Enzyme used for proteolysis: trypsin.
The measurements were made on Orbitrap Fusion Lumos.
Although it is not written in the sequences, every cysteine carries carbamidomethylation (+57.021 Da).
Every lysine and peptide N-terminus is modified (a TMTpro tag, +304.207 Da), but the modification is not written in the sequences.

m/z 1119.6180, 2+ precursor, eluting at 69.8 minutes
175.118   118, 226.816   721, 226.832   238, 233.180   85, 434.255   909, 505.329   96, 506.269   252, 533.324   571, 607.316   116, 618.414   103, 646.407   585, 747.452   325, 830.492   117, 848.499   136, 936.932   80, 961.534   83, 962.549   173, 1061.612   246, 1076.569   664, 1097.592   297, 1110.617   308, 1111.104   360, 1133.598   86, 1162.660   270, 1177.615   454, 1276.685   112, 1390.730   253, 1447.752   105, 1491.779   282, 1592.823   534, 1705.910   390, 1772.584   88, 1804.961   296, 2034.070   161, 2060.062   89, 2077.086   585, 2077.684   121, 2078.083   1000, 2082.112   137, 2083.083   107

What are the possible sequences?
EVLTTNVTPTTGLTPYAR (confidence 99%)

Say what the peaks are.
175.12	y1
434.26	b1
505.33	a2
506.27	y4
533.32	b2
607.32	y5
618.41	a3
646.41	b3
747.45	b4
830.49	b5-H2O
848.50	b5
962.55	b6
1061.61	b7
1076.57	y10
1110.62	p-H2O²⁺
1111.10	p-NH3²⁺
1162.66	b8
1177.62	y11
1276.69	y12
1390.73	y13
1491.78	y14
1592.82	y15
1705.91	y16
1804.96	y17

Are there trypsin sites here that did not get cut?
No.

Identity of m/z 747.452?
The ion b4 accounts for m/z 747.452: the first 4 residues (EVLT), charge 1+.